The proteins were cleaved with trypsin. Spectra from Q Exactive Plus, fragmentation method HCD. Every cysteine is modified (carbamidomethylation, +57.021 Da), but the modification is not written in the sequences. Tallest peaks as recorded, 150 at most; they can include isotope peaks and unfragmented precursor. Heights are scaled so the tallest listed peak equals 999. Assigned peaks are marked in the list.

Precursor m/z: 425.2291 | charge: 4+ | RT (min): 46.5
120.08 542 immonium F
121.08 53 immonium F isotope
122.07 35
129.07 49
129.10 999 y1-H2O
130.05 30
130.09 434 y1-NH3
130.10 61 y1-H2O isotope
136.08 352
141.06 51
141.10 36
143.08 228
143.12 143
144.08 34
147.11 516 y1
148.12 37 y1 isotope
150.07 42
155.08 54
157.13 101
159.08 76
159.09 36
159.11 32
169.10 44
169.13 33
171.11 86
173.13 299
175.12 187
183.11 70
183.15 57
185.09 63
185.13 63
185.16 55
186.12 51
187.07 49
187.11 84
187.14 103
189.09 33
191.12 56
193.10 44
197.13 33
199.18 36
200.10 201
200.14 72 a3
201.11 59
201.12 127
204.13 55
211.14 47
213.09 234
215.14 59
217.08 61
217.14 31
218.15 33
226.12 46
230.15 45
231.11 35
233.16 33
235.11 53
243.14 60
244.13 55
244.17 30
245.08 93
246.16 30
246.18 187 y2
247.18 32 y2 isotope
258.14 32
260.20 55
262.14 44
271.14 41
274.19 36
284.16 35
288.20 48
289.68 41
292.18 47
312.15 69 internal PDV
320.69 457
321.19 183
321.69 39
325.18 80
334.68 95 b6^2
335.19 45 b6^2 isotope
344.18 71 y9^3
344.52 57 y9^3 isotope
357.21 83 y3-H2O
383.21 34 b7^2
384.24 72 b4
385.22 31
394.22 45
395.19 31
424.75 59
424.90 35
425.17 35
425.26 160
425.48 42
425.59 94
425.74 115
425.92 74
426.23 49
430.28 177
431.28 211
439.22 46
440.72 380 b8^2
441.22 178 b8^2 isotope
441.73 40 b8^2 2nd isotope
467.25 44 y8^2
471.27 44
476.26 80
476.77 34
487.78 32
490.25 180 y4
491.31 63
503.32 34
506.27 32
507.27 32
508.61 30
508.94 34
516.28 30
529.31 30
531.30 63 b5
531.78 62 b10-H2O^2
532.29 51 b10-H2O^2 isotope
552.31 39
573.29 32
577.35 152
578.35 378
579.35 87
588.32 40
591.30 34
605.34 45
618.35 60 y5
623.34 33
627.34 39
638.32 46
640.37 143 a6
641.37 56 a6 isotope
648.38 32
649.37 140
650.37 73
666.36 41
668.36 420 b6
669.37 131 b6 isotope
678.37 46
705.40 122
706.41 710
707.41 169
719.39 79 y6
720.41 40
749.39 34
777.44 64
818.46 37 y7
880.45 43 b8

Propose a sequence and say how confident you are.
GGLRFHPDVTKDEVK 99%

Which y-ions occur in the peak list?
y1, y2, y4, y5, y6, y7, y8 and y9.

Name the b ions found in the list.
b4, b5, b6, b7 and b8.

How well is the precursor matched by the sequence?
Calc. m/z 425.2297, error -1.4 ppm.

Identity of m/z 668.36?
Peak m/z 668.36 -> b6: the first 6 residues (GGLRFH), charge 1+.